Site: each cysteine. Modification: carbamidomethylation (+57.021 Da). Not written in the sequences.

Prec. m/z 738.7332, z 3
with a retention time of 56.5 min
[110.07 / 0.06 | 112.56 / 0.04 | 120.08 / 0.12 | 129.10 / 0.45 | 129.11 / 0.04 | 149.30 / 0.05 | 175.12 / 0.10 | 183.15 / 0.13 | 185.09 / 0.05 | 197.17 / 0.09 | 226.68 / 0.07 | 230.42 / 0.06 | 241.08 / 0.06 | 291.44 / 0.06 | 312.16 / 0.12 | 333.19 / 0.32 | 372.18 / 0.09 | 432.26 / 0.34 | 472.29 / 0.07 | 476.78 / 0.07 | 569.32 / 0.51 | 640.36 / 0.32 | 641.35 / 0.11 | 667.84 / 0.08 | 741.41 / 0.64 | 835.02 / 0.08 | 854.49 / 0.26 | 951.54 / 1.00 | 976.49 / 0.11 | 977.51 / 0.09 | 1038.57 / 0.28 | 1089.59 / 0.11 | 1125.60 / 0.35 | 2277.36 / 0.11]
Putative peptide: KLFETVEELSSPLTAHVTGR [almost certain]
Molecular formula: C98H160N26O32 | Error: +3.9 ppm | Bond coverage: 10 of 19 | Source protein: Retinoid isomerohydrolase (RPE65, Q16518) | Position in protein: 14-33 | Species: Homo sapiens | Precursor neutral mass: 2213.178 Da
Interpreted peaks:
[110.07 / 0.06 H immonium | 112.56 / 0.04 ? | 120.08 / 0.12 F immonium | 129.10 / 0.45 ? | 129.11 / 0.04 ? | 149.30 / 0.05 ? | 175.12 / 0.10 y_1 | 183.15 / 0.13 ? | 185.09 / 0.05 ? | 197.17 / 0.09 ? | 226.68 / 0.07 ? | 230.42 / 0.06 ? | 241.08 / 0.06 ? | 291.44 / 0.06 ? | 312.16 / 0.12 ? | 333.19 / 0.32 y_3 | 372.18 / 0.09 int. EEL | 432.26 / 0.34 y_4 | 472.29 / 0.07 ? | 476.78 / 0.07 ? | 569.32 / 0.51 y_5 | 640.36 / 0.32 y_6 | 641.35 / 0.11 ? | 667.84 / 0.08 ? | 741.41 / 0.64 y_7 | 835.02 / 0.08 ? | 854.49 / 0.26 y_8 | 951.54 / 1.00 y_9 | 976.49 / 0.11 ? | 977.51 / 0.09 ? | 1038.57 / 0.28 y_10 | 1089.59 / 0.11 b_9 | 1125.60 / 0.35 y_11 | 2277.36 / 0.11 ?]

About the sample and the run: The sample was obtained from Homo sapiens. Proteolysis: trypsin. Fragmentation method: HCD.